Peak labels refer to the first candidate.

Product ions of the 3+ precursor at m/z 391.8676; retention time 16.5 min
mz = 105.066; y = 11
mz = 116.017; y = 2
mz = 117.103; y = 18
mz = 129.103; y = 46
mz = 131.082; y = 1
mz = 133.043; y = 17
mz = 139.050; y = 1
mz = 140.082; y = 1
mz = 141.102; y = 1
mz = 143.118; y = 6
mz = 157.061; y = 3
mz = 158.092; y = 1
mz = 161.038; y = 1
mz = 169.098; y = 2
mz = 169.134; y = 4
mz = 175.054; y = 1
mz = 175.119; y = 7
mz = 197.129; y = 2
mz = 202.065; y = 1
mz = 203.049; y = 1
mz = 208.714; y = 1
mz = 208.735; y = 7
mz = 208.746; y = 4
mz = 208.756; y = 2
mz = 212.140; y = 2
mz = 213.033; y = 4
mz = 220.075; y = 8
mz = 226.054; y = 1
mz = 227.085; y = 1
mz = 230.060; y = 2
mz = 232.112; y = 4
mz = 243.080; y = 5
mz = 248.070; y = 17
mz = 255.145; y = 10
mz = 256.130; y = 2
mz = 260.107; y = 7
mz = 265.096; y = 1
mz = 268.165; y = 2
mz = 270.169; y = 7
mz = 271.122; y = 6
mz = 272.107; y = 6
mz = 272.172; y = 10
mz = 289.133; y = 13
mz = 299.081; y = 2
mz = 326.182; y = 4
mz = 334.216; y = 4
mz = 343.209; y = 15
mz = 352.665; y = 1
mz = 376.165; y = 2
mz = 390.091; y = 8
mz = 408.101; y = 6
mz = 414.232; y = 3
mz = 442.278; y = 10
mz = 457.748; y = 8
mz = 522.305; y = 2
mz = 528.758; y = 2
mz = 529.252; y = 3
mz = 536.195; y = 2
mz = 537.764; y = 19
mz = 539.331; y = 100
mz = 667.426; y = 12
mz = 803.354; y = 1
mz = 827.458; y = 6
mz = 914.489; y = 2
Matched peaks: 133.04 immonium C(cam); 141.10 internal-AP-CO; 158.09 y1-NH3; 169.10 internal-AP; 169.13 internal-PV-CO; 175.12 y1; 197.13 internal-PV; 220.08 internal-C(+57.02)S-CO; 230.06 internal-C(+57.02)S-H2O; 232.11 a2; 248.07 internal-C(+57.02)S; 255.15 y2-NH3; 260.11 b2; 268.17 internal-PVA; 270.17 y5 2+; 272.17 y2; 289.13 internal-C(+57.02)K; 326.18 y3-NH3; 334.22 y6 2+; 343.21 y3; 376.17 internal-SC(+57.02)K; 390.09 internal-C(+57.02)SC(+57.02)-H2O; 408.10 internal-C(+57.02)SC(+57.02); 414.23 y7 2+; 442.28 y4; 457.75 y8 2+; 522.31 y5-NH3; 528.76 y9-H2O 2+; 529.25 y9-NH3 2+; 536.20 internal-C(+57.02)SC(+57.02)K; 537.76 y9 2+; 539.33 y5; 667.43 y6; 827.46 y7; 914.49 y8
Best hit: VC(+57.02)SC(+57.02)KPVAPR
Match probability: 0.99
Also possible: none in contention
PTMs: carbamidomethylation on C2 and carbamidomethylation on C4
Elemental formula: C48H84N16O14S2
Monoisotopic mass: 1172.5794 Da
Error: +1.3 ppm
Precursor neutral mass: 1172.581 Da
Residues the ladder does not order: none

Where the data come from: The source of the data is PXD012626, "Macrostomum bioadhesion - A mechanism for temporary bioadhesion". The sample material stems from Macrostomum lignano. Conditions of this sample: strain: DV1; material: tail tissue; extract: deglycosylated. Digestion enzyme: trypsin. Which instrument and fragmentation? Q Exactive and HCD.